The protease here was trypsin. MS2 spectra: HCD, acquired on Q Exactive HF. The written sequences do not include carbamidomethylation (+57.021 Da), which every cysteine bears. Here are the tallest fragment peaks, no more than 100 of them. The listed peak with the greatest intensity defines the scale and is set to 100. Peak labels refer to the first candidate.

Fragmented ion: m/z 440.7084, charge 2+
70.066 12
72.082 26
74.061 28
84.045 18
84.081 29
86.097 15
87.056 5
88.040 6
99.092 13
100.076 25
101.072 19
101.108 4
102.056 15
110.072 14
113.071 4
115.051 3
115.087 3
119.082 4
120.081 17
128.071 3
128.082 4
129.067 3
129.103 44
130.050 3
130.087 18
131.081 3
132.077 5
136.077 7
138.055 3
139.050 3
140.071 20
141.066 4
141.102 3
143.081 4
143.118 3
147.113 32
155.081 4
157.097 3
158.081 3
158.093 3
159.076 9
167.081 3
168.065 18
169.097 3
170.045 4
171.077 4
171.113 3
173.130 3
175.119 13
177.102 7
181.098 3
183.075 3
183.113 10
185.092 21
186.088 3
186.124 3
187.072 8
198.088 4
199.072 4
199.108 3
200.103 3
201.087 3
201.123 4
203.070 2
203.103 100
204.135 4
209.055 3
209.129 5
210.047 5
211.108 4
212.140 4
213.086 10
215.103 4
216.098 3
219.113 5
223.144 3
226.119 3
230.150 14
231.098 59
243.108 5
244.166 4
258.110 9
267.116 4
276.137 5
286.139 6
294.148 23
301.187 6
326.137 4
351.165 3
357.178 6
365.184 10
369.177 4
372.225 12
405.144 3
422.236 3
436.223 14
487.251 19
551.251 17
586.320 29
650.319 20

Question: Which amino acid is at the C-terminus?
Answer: K, lysine.

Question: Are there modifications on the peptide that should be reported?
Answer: Yes. Modification list: oxidation on M7.

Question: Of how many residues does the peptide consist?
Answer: Number of residues: 8.

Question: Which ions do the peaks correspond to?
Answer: V immonium (72.082) | a1 (74.061) | E-H2O immonium (84.045) | K-NH3 immonium (84.081) | D immonium (88.040) | K immonium (101.108) | E immonium (102.056) | y1-H2O (129.103) | y1-NH3 (130.087) | y1 (147.113) | a2 (203.103) | b2-H2O (213.086) | y2-CH4SO (230.150) | b2 (231.098) | DAA internal (258.110) | y2-H2O (276.137) | VDA internal (286.139) | y2 (294.148) | y3-CH4SO (301.187) | VDAA internal (357.178) | y3 (365.184) | y4-CH4SO (372.225) | DAAM(ox) internal (405.144) | y4 (436.223) | y5-CH4SO (487.251) | y5 (551.251) | y6-CH4SO (586.320) | y6 (650.319)

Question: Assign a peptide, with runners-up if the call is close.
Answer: TEVDAAM(ox)K
Confidence in the match: 99%
Not ruled out: n/a

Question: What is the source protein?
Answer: Heterogeneous nuclear ribonucleoprotein A1 (hrpa-1, Q22037, Caenorhabditis elegans), residues 75 to 82.

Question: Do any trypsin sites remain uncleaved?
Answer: Zero.

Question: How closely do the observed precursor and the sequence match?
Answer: Calculation gives m/z 440.7077, hence an error of +1.7 ppm.

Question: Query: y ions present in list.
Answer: y1, y2, y3, y4, y5 and y6.